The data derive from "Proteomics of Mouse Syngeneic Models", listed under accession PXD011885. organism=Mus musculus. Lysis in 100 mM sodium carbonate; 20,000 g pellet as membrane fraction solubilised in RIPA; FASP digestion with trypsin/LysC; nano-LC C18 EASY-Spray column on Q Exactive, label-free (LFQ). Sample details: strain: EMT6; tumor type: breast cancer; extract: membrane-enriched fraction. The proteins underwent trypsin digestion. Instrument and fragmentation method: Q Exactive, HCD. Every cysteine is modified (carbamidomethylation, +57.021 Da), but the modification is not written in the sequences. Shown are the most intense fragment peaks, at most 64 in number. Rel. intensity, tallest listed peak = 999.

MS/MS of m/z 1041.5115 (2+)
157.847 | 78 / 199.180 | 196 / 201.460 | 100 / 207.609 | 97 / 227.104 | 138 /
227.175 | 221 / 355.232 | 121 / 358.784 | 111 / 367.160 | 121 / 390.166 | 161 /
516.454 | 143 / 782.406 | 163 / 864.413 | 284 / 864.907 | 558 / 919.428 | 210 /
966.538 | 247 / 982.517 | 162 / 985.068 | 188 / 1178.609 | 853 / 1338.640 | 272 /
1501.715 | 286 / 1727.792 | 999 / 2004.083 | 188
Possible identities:
1. LLQPEYCPDALYEVMLK - 90%
Modified residues: only the fixed ones; Monoisotopic mass: 2081.0213 Da; Precursor error: -6.2 ppm; Intensity explained: 80%; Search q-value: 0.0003; Order not fixed by the main ion series: P4-E5, P8-D9, A10-L11, Y12-K17
Peak labels: 1727.792: y14, 1178.609: y10, 864.907: y14^2+ isotope, 1501.715: y12, 864.413: y14^2+, 1338.640: y11, 966.538: y8, 227.175: b2, 919.428: y15-18^2+, 199.180: a2, 782.406: y6, 390.166: int PEY, 227.104: int PE, 355.232: b3